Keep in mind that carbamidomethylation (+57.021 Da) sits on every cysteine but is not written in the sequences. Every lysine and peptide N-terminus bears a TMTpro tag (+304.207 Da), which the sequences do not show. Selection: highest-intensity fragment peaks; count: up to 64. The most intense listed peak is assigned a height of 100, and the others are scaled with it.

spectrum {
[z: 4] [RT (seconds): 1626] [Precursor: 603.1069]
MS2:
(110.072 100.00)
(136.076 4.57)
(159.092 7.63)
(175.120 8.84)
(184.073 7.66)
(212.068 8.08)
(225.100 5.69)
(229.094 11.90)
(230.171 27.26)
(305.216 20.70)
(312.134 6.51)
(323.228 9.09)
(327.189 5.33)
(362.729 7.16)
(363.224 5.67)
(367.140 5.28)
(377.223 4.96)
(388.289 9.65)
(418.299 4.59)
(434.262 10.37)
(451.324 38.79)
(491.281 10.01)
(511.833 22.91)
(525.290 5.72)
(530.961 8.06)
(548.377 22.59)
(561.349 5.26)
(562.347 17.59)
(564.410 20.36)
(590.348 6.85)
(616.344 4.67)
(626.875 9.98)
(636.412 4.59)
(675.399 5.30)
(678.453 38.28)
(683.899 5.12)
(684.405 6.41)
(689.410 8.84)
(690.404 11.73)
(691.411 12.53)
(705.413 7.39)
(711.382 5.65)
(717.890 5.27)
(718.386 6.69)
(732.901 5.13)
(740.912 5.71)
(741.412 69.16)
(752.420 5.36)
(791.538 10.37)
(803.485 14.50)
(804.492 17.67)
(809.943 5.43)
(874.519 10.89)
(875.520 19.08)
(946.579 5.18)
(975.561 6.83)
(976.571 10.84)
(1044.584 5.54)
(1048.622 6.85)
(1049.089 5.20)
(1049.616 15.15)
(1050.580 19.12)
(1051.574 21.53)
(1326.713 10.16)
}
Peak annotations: 110.072 Imm-H | 305.216 cleaved tag | 367.140 internal NDH | 434.262 b1 | 451.324 y1 | 491.281 b2 | 511.833 b4 2+ | 562.347 b5 2+ | 564.410 y2 | 590.348 b3 | 626.875 b6 2+ | 675.399 b7-NH3 2+ | 678.453 y3 | 683.899 b7 2+ | 684.405 b7 2+ iso1 | 732.901 b8-NH3 2+ | 741.412 b8 2+ | 791.538 y4 | 809.943 b9 2+
Suggested sequence: EGVKTENDHINLK [almost certain, 99%]
Modifications: only the fixed ones; Formula: C87[13C]21H180N22[15N]6O32; Precursor error: +5.8 ppm; Matched intensity: 49%; Bond coverage: 12 of 12; Residues whose order the peaks leave open: none

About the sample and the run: Organism of origin: Mus musculus. Sample details: material: medial prefrontal cortex. Protease for the digest: trypsin. The instrument was Orbitrap Fusion Lumos.